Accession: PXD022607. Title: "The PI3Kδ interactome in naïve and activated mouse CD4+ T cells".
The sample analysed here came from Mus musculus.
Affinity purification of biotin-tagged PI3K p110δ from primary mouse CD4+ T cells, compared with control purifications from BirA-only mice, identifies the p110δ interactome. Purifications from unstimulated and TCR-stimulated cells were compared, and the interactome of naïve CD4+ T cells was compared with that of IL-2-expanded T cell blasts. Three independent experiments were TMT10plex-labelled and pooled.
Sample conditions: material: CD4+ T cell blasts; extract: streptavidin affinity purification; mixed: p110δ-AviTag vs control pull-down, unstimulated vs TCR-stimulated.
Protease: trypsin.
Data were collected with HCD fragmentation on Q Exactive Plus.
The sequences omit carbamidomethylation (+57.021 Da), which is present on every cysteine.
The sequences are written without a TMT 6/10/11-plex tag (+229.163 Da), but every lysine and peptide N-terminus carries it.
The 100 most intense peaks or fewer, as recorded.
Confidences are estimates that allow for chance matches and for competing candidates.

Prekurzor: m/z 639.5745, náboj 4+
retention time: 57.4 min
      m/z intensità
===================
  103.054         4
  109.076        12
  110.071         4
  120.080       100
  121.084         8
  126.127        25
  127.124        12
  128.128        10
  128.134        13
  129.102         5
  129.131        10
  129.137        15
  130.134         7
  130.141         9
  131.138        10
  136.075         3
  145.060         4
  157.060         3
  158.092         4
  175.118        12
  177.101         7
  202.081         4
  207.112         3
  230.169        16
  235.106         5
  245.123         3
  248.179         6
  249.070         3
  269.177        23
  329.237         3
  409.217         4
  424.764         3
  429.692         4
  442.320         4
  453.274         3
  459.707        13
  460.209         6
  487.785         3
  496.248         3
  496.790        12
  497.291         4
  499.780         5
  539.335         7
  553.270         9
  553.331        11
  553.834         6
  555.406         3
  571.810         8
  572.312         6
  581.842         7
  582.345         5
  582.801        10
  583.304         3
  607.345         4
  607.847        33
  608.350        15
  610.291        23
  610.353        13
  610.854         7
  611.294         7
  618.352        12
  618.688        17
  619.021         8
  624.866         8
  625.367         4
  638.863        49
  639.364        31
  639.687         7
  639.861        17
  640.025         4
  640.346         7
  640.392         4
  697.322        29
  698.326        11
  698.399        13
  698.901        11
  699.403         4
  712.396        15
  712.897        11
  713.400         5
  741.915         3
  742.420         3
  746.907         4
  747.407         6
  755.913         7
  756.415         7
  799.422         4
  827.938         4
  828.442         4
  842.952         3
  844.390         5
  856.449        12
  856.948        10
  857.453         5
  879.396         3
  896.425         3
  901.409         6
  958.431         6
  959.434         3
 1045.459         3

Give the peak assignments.
y1 (175.12) | y3 (409.22) | y4 (496.25) | y5 (553.27) | y6 (610.29) | y7 (697.32) | y8 (844.39) | y9 (901.41) | y10 (958.43) | y11 (1045.46) | b4++ (424.76) | b5++ (453.27) | b6++ (496.79) | b7++ (553.33) | b8++ (581.84) | b9++ (610.35) | b11++ (712.40) | b12++ (755.91) | b13++ (799.42) | b14++ (827.94) | b15++ (856.45) | y1-NH3 (158.09) | y2-NH3 (245.12) | b6-H2O++ (487.79) | b12-H2O++ (746.91) | GS internal (145.06) | SGG internal (202.08) | FS-CO internal (207.11) | FS internal (235.11) | imm(F) (120.08) | intact tag (230.17) | reporter (126.13) | reporter (127.12) | reporter (128.13) | reporter (128.13) | reporter (129.13) | reporter (129.14) | reporter (130.13) | reporter (130.14) | reporter (131.14) | imm(F) iso1 (121.08) | b6++ iso1 (497.29) | b7++ iso1 (553.83) | b8++ iso1 (582.35) | b9++ iso1 (610.85) | y6 iso1 (611.29) | y7 iso1 (698.33) | b11++ iso1 (712.90) | b11++ iso2 (713.40) | b12-H2O++ iso1 (747.41) | b12++ iso1 (756.42) | b14++ iso1 (828.44) | b15++ iso1 (856.95) | b15++ iso2 (857.45) | y10 iso1 (959.43)

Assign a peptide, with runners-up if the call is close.
SSSKGSLGGGFSSGGFSGGSFSR [almost certain]